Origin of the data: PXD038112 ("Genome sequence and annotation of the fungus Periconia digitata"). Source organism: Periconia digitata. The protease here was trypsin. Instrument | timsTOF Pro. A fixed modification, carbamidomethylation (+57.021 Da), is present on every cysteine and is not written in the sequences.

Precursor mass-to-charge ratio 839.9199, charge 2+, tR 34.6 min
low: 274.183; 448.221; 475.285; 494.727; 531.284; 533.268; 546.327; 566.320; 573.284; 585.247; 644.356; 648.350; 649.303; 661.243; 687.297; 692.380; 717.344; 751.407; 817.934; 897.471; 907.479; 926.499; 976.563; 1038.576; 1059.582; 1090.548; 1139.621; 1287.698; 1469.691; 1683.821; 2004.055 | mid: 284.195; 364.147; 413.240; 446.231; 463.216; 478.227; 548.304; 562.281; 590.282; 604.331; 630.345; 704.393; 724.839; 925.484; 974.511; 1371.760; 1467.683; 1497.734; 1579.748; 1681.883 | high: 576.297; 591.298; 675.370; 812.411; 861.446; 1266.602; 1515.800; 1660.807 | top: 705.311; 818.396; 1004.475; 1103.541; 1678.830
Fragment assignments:
* 1004.475 = y9
* 705.311 = y7
* 1678.830 = parent
* 818.396 = y8
* 1103.541 = y10
* 675.370 = b6
* 576.297 = b5
* 861.446 = b7
* 1266.602 = y11
* 590.282 = y6
* 413.240 = b4
* 1579.748 = y14
* 974.511 = b8
* 548.304 = a5
* 364.147 = AEY internal
* 284.195 = b3
* 463.216 = AEYV internal
* 446.231 = y4
* 724.839 = y13-18(2+)
* 533.268 = y5
* 274.183 = y2
* 687.297 = y7-18
Candidate: VIAEYVWIDGSN(deam)GVR (prob. 95%)
PTMs: deamidation on N12
Chemical formula: C76H115N19O24
Precursor error: -6.5 ppm
Intensity explained: 66%
Cleavages seen: 11 of 14
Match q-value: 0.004
Neutral mass: 1677.825 Da
Order not shown by the fragments: I2-A3, N12-G13, V14-R15